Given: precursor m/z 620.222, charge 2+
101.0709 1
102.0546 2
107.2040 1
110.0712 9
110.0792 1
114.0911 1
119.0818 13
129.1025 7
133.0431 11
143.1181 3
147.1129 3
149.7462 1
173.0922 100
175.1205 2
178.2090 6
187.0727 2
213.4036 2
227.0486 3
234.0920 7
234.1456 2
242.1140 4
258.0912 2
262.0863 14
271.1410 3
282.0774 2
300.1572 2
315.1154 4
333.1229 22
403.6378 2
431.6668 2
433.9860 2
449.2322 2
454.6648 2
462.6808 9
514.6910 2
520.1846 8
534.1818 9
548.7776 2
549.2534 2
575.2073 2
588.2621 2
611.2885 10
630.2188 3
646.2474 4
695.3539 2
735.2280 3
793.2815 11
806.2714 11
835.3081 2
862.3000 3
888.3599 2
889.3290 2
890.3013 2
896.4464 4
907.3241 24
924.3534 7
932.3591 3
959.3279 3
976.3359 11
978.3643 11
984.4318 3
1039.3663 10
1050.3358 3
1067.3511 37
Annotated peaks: 173.0922 (y2 +PG) | 978.3643 (y8) | 262.0863 (b2 +TC[Carbamidomethyl]) | 333.1229 (b3 +A) | 630.2188 (b5 +C[Carbamidomethyl]H) | 793.2815 (b6 +Y) | 907.3241 (b7 +N) | 1067.3511 (b8 +C[Carbamidomethyl]) | 534.1818 (b8++) | 315.1154 (b3-H2O) | 889.3290 (b7-H2O) | 890.3013 (b7-NH3) | 1050.3358 (b8-NH3) | 234.0920 (a2) | 1039.3663 (a8) | 258.0912 (int(C[Carbamidomethyl]P)) | 575.2073 (int(C[Carbamidomethyl]HYN)) | 110.0712 (H immonium) | 133.0431 (C(cam) immonium)
Peptide: TC[Carbamidomethyl]AC[Carbamidomethyl]HYNC[Carbamidomethyl]PG (confident)
Mods: carbamidomethylation on C2, carbamidomethylation on C4 and carbamidomethylation on C8; Calculated mass: 1238.4267 Da; Intensity explained: 64%; Bond coverage: 6 of 9

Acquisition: Recorded for this sample: run type: standard; material: synthetic tryptic peptide pool. Recorded with HCD fragmentation (instrument: Orbitrap Fusion ETD). Sample: chemically synthesised peptides.